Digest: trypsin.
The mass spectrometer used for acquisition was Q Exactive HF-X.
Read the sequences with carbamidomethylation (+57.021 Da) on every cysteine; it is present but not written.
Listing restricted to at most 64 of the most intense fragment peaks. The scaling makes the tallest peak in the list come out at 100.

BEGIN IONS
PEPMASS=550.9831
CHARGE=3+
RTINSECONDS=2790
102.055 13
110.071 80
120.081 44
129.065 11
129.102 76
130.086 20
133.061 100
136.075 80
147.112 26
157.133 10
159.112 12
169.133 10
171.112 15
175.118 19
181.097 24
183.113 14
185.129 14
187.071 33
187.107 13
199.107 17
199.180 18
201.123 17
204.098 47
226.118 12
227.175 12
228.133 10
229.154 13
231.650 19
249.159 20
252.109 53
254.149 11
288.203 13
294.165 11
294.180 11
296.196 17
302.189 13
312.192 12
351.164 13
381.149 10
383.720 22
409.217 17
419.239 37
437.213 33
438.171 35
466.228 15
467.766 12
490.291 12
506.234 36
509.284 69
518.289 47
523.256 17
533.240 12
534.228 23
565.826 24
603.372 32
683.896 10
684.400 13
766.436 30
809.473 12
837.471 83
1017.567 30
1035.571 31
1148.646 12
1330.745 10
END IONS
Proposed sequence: RHPVLYAPTILSVAN - 0.99
Molecular formula: C76H123N21O20; Calculated mass: 1649.9253 Da; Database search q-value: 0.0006; Observed mass: 1649.927 Da; Cleavage: one end was not made by the enzyme; Order not shown by the fragments: R1-H2, P3-V4, L11-V13
Fragment annotation:
m/z 110.071: imm(H)
m/z 133.061: y1
m/z 136.075: imm(Y)
m/z 171.112: int. VA
m/z 181.097: int. PT-18
m/z 183.113: int. LS-18
m/z 187.071: y2-17
m/z 187.107: b3-18^2+
m/z 199.107: int. PT
m/z 199.180: int. IL-28
m/z 201.123: int. LS
m/z 204.098: y2
m/z 227.175: int. IL
m/z 294.165: b2
m/z 294.180: int. PTI-18
m/z 302.189: b5^2+
m/z 312.192: int. PTI
m/z 383.720: b6^2+
m/z 419.239: b7^2+
m/z 467.766: b8^2+
m/z 490.291: b4
m/z 509.284: b9-18^2+
m/z 518.289: b9^2+
m/z 565.826: b10-18^2+
m/z 603.372: b5
m/z 766.436: b6
m/z 809.473: a7
m/z 837.471: b7
m/z 1017.567: b9-18
m/z 1035.571: b9
m/z 1148.646: b10